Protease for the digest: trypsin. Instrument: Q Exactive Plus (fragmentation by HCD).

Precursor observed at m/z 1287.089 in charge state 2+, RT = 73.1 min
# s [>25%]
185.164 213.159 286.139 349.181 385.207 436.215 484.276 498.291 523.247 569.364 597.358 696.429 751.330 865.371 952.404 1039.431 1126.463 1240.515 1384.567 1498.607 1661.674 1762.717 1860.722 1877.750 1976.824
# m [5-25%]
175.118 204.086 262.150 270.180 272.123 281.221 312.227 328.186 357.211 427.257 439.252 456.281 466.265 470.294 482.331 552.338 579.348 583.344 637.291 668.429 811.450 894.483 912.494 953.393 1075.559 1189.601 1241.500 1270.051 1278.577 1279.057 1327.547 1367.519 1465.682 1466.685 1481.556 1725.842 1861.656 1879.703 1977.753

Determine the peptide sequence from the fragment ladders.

For precursor m/z 1287.089 and charge 2+: neutral mass 2572.163 Da.

Starting from water plus a proton (19.018), the y series reads from the C-terminus:
y1 175.118: +156.100 = R
y2 262.150: +87.032 = S
y3 349.181: +87.031 = S
y4 436.215: +87.034 = S
y5 523.247: +87.032 = S
y6 637.291: +114.044 = N
y7 751.330: +114.039 = N
y8 865.371: +114.041 = N
y9 952.404: +87.033 = S
y10 1039.431: +87.027 = S
y11 1126.463: +87.032 = S
y12 1240.515: +114.052 = N
y13 1327.547: +87.032 = S
y14 1384.567: +57.020 = G
y15 1498.607: +114.040 = N
y16 1661.674: +163.067 = Y
y17 1762.717: +101.043 = T
y18 1877.750: +115.033 = D
y19 1976.824: +99.074 = V
Last y ion to MH+: 596.35 = an unassigned stretch

b ladder as read from the N-terminus, with a proton (1.007) as the base:
b2 213.159: +212.152 = a gap that fits L/I + V (order open)
b3 312.227: +99.068 = V
b4 427.257: +115.030 = D
b5 484.276: +57.019 = G
b6 597.358: +113.082 = L/I
b7 696.429: +99.071 = V
b8 811.450: +115.021 = D
b9 912.494: +101.044 = T
b10 1075.559: +163.065 = Y
b11 1189.601: +114.042 = N

These steps get as far as <gap 212.152>VDGLVDTYNGSNSSSNNNSSSSR, leaving the gaps open. Mass does not tell L from I, so L stands for either.

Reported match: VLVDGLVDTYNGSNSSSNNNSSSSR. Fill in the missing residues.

VL accounts for the 212.152 gap (calc. 212.152).
Total: 2572.164 Da calculated, 2572.163 Da from the precursor.

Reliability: 99%
Fragment annotation: 175.118 (y_1), 262.150 (y_2), 349.181 (y_3), 436.215 (y_4), 523.247 (y_5), 637.291 (y_6), 751.330 (y_7), 865.371 (y_8), 952.404 (y_9), 1039.431 (y_10), 1126.463 (y_11), 1240.515 (y_12), 1327.547 (y_13), 1384.567 (y_14), 1498.607 (y_15), 1661.674 (y_16), 1762.717 (y_17), 1877.750 (y_18), 1976.824 (y_19), 213.159 (b_2), 312.227 (b_3), 427.257 (b_4), 484.276 (b_5), 597.358 (b_6), 696.429 (b_7), 811.450 (b_8), 912.494 (b_9), 1075.559 (b_10), 1189.601 (b_11), 1367.519 (y_14-NH3), 1860.722 (y_18-NH3), 466.265 (b_5-H2O), 579.348 (b_6-H2O), 894.483 (b_9-H2O), 185.164 (a_2), 456.281 (a_5), 569.364 (a_6), 668.429 (a_7), 1278.577 (precursor-NH3++), 270.180 (GLV internal), 272.123 (VDG internal), 286.139 (DGL internal), 328.186 (LVD internal), 385.207 (LVDG internal)